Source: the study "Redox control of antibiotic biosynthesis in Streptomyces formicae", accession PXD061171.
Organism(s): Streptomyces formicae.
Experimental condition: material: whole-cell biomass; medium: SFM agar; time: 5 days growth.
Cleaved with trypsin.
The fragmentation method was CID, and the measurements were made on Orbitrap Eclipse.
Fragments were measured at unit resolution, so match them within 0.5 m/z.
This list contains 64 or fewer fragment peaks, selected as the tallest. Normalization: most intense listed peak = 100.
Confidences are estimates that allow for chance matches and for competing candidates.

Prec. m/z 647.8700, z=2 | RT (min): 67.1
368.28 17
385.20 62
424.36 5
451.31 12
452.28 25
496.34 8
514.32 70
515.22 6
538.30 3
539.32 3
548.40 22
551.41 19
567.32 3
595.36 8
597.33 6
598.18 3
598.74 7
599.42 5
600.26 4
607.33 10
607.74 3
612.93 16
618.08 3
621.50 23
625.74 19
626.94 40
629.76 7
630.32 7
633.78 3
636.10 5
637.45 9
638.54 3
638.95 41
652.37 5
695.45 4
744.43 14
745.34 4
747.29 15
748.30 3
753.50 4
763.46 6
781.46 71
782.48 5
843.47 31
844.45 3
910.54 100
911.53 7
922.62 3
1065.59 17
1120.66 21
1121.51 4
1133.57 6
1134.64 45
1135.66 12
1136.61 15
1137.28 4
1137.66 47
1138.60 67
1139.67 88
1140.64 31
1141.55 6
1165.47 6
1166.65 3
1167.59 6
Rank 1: [+304.2071]-FVTEEPLR
Confidence in the match: 0.99
PTMs: a TMTpro tag on the N-terminus; Calculated mass: 1293.7253 Da; Backbone bonds with an ion: 6 of 7; Protein match: Catalase (KY5_1531c, A0A291Q4C0); Location: 348-355; Organism: Streptomyces formicae; Residues whose order the peaks leave open: P6-L7
What each peak is:
- y3-NH3, 368.28
- y3, 385.20
- a1, 424.36
- b1, 452.28
- y4-H2O, 496.34
- y4, 514.32
- y4 iso1, 515.22
- b2, 551.41
- precursor-H2O^2, 638.95
- b3, 652.37
- y6, 744.43
- y6 iso1, 745.34
- a4, 753.50
- b4-H2O, 763.46
- b4, 781.46
- b4 iso1, 782.48
- y7, 843.47
- y7 iso1, 844.45
- b5, 910.54
- b5 iso1, 911.53
- b7, 1120.66
- b7 iso1, 1121.51